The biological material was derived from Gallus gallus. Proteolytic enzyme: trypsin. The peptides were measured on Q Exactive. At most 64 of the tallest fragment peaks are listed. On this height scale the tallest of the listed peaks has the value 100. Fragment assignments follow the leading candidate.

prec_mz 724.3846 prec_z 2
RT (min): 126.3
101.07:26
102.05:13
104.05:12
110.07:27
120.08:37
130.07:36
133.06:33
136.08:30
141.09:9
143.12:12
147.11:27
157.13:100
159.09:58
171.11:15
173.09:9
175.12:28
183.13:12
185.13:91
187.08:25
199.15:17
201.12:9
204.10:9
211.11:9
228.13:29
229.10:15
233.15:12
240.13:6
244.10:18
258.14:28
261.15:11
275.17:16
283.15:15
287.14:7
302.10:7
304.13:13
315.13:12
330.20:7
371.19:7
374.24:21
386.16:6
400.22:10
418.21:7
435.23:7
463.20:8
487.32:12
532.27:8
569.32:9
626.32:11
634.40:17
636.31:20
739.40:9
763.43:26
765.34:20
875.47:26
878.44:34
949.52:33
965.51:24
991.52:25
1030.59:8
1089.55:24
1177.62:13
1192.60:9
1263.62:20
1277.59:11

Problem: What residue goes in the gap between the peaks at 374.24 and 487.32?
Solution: Gap: 113.08 | Match: leucine or isoleucine (L/I) | Residue mass: 113.08

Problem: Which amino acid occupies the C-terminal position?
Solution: It is lysine (K).

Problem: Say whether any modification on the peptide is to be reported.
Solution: Nope.

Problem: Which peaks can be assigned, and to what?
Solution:
- 101.07: Q immonium
- 120.08: F immonium
- 147.11: y1+
- 157.13: a2+
- 159.09: W immonium
- 185.13: b2+
- 258.14: y2-NH3+
- 275.17: y2+
- 315.13: internal ADQ
- 371.19: b4+
- 374.24: y3+
- 463.20: internal WEF
- 487.32: y4+
- 634.40: y5+
- 763.43: y6+
- 949.52: y7+
- 1192.60: y9+
- 1263.62: y10+

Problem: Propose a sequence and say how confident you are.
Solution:
- ALADQWEFLVQK 99%

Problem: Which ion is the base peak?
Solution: The annotation at m/z 157.13 is a2+, which stands for the first 2 residues (AL), charge 1+, minus CO.

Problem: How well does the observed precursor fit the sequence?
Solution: The calculated m/z is 724.3826, so the error is +2.7 ppm.

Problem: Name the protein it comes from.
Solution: Spectrin alpha chain, non-erythrocytic 1 (SPTAN1, P07751), residues 1640 to 1651.